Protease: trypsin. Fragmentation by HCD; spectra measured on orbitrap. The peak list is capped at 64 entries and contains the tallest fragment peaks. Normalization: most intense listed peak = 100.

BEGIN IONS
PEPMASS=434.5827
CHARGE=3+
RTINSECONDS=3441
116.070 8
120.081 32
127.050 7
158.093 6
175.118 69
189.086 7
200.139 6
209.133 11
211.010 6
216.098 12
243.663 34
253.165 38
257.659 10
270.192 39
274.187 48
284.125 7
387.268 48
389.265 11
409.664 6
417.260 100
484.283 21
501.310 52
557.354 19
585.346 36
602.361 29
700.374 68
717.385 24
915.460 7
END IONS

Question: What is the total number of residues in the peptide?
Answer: 11 residues in total.

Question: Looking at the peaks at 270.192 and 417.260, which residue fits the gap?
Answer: gap=147.068; residue=phenylalanine (F); residue mass=147.068

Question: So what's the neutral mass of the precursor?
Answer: Neutral mass = 3 × (m/z − 1.00728) = 1300.726 Da.

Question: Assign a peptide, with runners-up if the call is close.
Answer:
1. IRFPAN(deam)TNLVR | 0.99

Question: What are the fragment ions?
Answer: 175.118 is y1 | 274.187 is y2 | 387.268 is y3 | 501.310 is y4 | 602.361 is y5 | 717.385 is y6 | 270.192 is b2 | 417.260 is b3 | 209.133 is b3^2+ | 257.659 is b4^2+ | 585.346 is b5 | 700.374 is b6 | 915.460 is b8 | 158.093 is y1-17 | 484.283 is y4-17 | 253.165 is b2-17 | 389.265 is a3 | 557.354 is a5 | 216.098 is internal-TN | 284.125 is internal-PAN(deam) | 120.081 is imm F